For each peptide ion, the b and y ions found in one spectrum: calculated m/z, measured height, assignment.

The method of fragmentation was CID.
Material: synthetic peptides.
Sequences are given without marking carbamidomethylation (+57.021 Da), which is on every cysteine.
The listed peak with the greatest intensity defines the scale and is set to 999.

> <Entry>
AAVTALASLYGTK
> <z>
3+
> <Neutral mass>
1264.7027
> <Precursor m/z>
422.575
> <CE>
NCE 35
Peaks
143.081 / 272 = b2
147.113 / 61 = y1
242.150 / 121 = b3
291.168 / 121 = y5^2+
305.182 / 212 = y3
334.684 / 484 = y6^2+
343.198 / 424 = b4
370.203 / 242 = y7^2+
414.235 / 999 = b5
462.263 / 61 = y9^2+
468.245 / 787 = y4
512.787 / 151 = y10^2+
527.319 / 545 = b6
562.322 / 605 = y11^2+
581.329 / 212 = y5
597.840 / 30 = y12^2+
598.356 / 242 = b7
668.361 / 394 = y6
685.388 / 212 = b8
739.398 / 91 = y7
798.472 / 121 = b9

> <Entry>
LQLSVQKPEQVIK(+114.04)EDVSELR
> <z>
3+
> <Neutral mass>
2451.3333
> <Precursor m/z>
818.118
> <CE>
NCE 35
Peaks
242.150 / 70 = b2
288.203 / 120 = y2
355.234 / 100 = b3
399.248 / 10 = b7^2+
417.246 / 50 = y3
424.211 / 20 = y7^2+
442.266 / 40 = b4
504.278 / 200 = y4
541.334 / 70 = b5
545.280 / 160 = y8^2+
576.325 / 30 = b10^2+
601.822 / 230 = y9^2+
603.346 / 250 = y5
625.859 / 60 = b11^2+
651.357 / 120 = y10^2+
669.393 / 90 = b6
682.401 / 50 = b12^2+
715.386 / 30 = y11^2+
718.373 / 350 = y6
797.488 / 110 = b7
803.470 / 110 = b13^2+
828.434 / 110 = y13^2+
847.416 / 450 = y7
867.991 / 80 = b14^2+
892.481 / 120 = y14^2+
894.541 / 30 = b8
925.505 / 120 = b15^2+
956.510 / 160 = y15^2+
975.039 / 160 = b16^2+
1006.045 / 240 = y16^2+
1018.555 / 50 = b17^2+
1023.583 / 60 = b9
1049.561 / 999 = y17^2+
1083.076 / 100 = b18^2+
1089.553 / 300 = y8
1106.103 / 799 = y18^2+
1139.618 / 100 = b19^2+
1151.642 / 60 = b10
1170.132 / 10 = y19^2+
1202.638 / 130 = y9
1250.710 / 90 = b11
1301.706 / 30 = y10
1363.794 / 150 = b12
1655.860 / 30 = y13

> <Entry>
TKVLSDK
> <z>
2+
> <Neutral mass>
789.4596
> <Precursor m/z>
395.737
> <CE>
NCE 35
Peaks
147.113 / 50 = y1
230.150 / 270 = b2
231.632 / 30 = y4^2+
262.140 / 20 = y2
329.218 / 130 = b3
345.213 / 90 = y6^2+
349.172 / 110 = y3
442.302 / 60 = b4
462.256 / 290 = y4
529.334 / 20 = b5
561.324 / 999 = y5
644.361 / 110 = b6

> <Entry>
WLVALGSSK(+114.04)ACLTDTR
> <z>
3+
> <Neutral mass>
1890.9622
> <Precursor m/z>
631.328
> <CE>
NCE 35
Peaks
196.100 / 20 = y3^2+
246.624 / 20 = y4^2+
276.167 / 230 = y2
300.171 / 290 = b2
383.182 / 50 = y6^2+
391.194 / 50 = y3
399.239 / 200 = b3
418.700 / 40 = y7^2+
470.276 / 100 = b4
492.241 / 160 = y4
528.795 / 20 = b9^2+
539.769 / 300 = y8^2+
564.314 / 80 = b10^2+
583.360 / 270 = b5
605.325 / 180 = y5
640.382 / 20 = b6
644.329 / 20 = b11^2+
655.312 / 619 = y11^2+
700.871 / 60 = b12^2+
711.854 / 390 = y12^2+
727.414 / 40 = b7
747.372 / 500 = y13^2+
751.395 / 30 = b13^2+
765.356 / 140 = y6
796.907 / 999 = y14^2+
808.909 / 60 = b14^2+
814.446 / 80 = b8
836.393 / 100 = y7
853.449 / 310 = y15^2+
859.433 / 220 = b15^2+
1056.584 / 20 = b9
1078.531 / 50 = y8
1127.621 / 20 = b10

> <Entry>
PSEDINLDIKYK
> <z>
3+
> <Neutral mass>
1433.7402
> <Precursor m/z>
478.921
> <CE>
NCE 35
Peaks
147.113 / 40 = y1
185.092 / 80 = b2
219.639 / 10 = y3^2+
276.181 / 350 = y4^2+
310.176 / 240 = y2
314.135 / 50 = b3
333.695 / 290 = y5^2+
390.237 / 320 = y6^2+
429.162 / 669 = b4
438.271 / 260 = y3
447.258 / 220 = y7^2+
503.800 / 310 = y8^2+
542.246 / 360 = b5
551.355 / 460 = y4
561.314 / 170 = y9^2+
563.293 / 20 = b10^2+
625.835 / 490 = y10^2+
644.825 / 80 = b11^2+
656.289 / 659 = b6
666.382 / 999 = y5
669.351 / 719 = y11^2+
769.373 / 60 = b7
779.466 / 290 = y6
884.400 / 200 = b8
893.509 / 70 = y7
997.484 / 40 = b9
1006.593 / 10 = y8

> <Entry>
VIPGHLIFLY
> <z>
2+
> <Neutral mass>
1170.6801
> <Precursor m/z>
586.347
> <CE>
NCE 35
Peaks
182.081 / 30 = y1
213.160 / 70 = b2
295.165 / 40 = y2
439.268 / 10 = b8^2+
442.234 / 70 = y3
480.271 / 999 = y8^2+
495.810 / 180 = b9^2+
555.318 / 10 = y4
730.461 / 100 = b7
877.529 / 60 = b8
959.535 / 340 = y8
990.614 / 90 = b9